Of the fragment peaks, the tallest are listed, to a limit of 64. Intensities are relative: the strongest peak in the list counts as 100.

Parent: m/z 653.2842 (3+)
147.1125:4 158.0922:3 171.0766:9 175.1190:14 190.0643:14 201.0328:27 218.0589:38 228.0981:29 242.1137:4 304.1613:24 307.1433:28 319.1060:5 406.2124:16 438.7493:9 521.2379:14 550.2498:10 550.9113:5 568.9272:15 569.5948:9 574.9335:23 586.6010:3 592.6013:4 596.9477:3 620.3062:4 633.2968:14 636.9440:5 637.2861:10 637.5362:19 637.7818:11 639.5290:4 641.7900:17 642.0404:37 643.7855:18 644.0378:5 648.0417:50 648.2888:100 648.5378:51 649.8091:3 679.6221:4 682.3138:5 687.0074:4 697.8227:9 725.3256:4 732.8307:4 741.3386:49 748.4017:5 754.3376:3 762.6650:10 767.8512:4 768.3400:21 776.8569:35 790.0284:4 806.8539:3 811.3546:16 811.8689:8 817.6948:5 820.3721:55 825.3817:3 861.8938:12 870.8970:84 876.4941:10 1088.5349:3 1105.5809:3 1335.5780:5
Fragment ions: y1 +K 147.1125 | y2 +C[Carbamidomethyl] 307.1433 | y3 +V 406.2124 | y4 +D 521.2379 | y5 +V 620.3062 | y6 +K 748.4017 | y7 +K 876.4941 | y7 2+ 438.7493 | y10 2+ +C[Carbamidomethyl]ND 633.2968 | y11 2+ +E 697.8227 | y12 2+ +S 741.3386 | y13 2+ +A 776.8569 | y14 2+ +S 820.3721 | y15 2+ +T 870.8970 | b2 +GC[Carbamidomethyl] 218.0589 | b3 +T 319.1060 | y9-NH3 1088.5349 | y12-NH3 2+ 732.8307 | y13-H2O 2+ 767.8512 | y13-NH3 2+ 768.3400 | y15-H2O 2+ 861.8938 | a2 190.0643
Leading candidate: GC[Carbamidomethyl]TSASEC[Carbamidomethyl]NDKKVDVC[Carbamidomethyl]K (confident)
Modified residues: carbamidomethylation on C2, carbamidomethylation on C8 and carbamidomethylation on C16 | Chemical formula: C75H128N24O31S3 | Theoretical neutral mass: 1956.8339 Da | Precursor mass error: -1.6 ppm | Intensity explained: 43% | Backbone bonds with an ion: 13 of 16 | Protein match: UPAR/Ly6 domain-containing protein (NEMVEDRAFT_v1g243126, A7S630) | Measured neutral mass: 1956.831 Da

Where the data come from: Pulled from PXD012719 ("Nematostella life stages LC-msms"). Sample: Nematostella vectensis. Peptides were produced with trypsin as the protease. Fragmentation was carried out by HCD, with Q Exactive as the instrument.